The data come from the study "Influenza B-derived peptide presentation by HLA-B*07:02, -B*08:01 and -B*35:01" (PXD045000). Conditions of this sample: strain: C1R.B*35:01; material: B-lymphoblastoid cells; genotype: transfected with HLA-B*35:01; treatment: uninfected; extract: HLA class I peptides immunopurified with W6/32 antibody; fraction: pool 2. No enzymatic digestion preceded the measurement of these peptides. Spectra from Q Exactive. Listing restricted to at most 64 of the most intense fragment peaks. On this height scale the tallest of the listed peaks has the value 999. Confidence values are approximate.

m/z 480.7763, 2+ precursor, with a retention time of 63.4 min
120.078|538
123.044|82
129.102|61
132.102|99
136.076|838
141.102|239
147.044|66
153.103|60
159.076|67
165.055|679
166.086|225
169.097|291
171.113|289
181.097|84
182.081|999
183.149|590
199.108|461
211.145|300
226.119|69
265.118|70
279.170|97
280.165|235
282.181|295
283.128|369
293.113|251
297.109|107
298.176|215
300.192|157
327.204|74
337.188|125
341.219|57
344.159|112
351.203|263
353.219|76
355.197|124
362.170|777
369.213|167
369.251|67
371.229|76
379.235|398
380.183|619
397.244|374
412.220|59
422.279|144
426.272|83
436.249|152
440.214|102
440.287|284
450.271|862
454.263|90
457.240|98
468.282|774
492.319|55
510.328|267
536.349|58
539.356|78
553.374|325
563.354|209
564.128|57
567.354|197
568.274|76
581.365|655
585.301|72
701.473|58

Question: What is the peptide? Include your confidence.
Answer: APISVIPTY
Assignment confidence: 99%
Could also be: -

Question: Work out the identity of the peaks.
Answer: [(136.076, "Imm-Y"), (141.102, "a2"), (169.097, "b2"), (171.113, "internal PT-CO"), (181.097, "internal PT-H2O"), (182.081, "y1"), (183.149, "internal PI-CO"), (199.108, "internal PT"), (211.145, "internal PI"), (265.118, "y2-H2O"), (280.165, "internal PIS-H2O"), (282.181, "b3"), (283.128, "y2"), (298.176, "internal PIS"), (300.192, "internal ISV"), (341.219, "a4"), (351.203, "b4-H2O"), (362.170, "y3-H2O"), (369.213, "b4"), (380.183, "y3"), (397.244, "internal PISV"), (440.287, "a5"), (450.271, "b5-H2O"), (468.282, "b5"), (510.328, "internal PISVI"), (553.374, "a6"), (563.354, "b6-H2O"), (581.365, "b6")]